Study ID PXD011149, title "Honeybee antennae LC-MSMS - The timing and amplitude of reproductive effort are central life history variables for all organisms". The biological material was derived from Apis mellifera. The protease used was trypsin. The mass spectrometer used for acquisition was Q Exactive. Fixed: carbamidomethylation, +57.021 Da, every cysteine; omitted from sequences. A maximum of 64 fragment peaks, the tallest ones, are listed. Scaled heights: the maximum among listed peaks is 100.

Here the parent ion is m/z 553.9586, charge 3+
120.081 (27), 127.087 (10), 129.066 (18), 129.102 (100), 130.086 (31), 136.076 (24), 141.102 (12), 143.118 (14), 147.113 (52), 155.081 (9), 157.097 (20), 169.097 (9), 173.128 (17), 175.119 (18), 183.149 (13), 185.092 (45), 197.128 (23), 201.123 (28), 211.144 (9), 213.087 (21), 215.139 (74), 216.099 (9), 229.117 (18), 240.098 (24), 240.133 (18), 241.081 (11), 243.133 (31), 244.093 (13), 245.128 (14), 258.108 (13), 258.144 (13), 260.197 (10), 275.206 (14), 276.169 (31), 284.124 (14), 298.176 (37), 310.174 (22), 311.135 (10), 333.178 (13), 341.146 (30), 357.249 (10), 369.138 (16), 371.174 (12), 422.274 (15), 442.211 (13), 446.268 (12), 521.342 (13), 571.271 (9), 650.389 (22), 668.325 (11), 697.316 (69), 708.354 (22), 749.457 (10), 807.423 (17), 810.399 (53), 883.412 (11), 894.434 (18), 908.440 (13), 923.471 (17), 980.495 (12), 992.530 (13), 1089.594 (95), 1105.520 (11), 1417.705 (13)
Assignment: LEEQAPDQVEVFKK, 0.99
Modified residues: none; Chemical formula: C74H118N18O25; Theoretical neutral mass: 1658.8516 Da; Precursor error: +1.5 ppm; Matched intensity: 40%; Cleavages seen: 9 of 13; Order not shown by the fragments: L1-E2, E3-A5, D7-Q8
Explained peaks:
120.08: F immonium
129.10: y1-H2O
130.09: y1-NH3
147.11: y1
215.14: a2
243.13: b2
275.21: y2
284.12: int. APD
341.15: int. PDQ
422.27: y3
521.34: y4
571.27: b5
650.39: y5
668.33: b6
749.46: y6
992.53: y8
1089.59: y9
1417.71: y12